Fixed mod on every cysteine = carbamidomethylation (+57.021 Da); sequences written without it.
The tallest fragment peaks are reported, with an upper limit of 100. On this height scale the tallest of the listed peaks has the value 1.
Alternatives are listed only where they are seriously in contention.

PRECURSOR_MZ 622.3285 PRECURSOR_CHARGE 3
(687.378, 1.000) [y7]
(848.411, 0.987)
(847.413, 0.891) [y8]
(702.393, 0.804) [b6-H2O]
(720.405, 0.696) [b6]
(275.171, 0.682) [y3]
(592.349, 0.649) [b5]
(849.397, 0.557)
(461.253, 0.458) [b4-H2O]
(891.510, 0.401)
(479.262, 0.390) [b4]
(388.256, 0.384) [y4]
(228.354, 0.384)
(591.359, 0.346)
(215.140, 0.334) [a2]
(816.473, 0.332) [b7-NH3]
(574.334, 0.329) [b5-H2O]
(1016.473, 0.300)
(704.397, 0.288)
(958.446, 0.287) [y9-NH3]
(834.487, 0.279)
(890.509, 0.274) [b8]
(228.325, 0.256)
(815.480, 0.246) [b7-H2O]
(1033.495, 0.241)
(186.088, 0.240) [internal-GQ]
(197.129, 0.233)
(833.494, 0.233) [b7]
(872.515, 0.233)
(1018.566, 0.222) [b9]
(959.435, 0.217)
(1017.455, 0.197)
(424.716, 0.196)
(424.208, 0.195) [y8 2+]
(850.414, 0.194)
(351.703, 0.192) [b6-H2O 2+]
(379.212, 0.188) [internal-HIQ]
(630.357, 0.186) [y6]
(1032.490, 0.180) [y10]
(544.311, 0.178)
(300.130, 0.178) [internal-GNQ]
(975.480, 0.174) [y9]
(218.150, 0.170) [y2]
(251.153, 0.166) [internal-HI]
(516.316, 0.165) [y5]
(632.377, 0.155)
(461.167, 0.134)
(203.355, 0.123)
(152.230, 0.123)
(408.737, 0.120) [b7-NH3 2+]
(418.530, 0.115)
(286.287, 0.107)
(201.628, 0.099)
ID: EIVHIQIGQCGNQIGAK
Reliability: near certain
Also possible: n/a
Modified residues: only the fixed ones; Elemental formula: C79H133N25O25S; Theoretical neutral mass: 1863.9625 Da; Mass error: +0.6 ppm; Matched intensity: 62%; Bonds covered: 12 of 16; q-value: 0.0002; Observed mass: 1863.964 Da; Order not shown by the fragments: E1-H4, A16-K17

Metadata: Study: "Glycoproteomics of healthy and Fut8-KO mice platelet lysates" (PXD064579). The analysed material came from Mus musculus. Experimental condition: material: platelet lysate; extract: HILIC glycopeptide enrichment of tryptic peptides. The digest was prepared with trypsin. MS/MS on Orbitrap Exploris 480, fragmentation by HCD.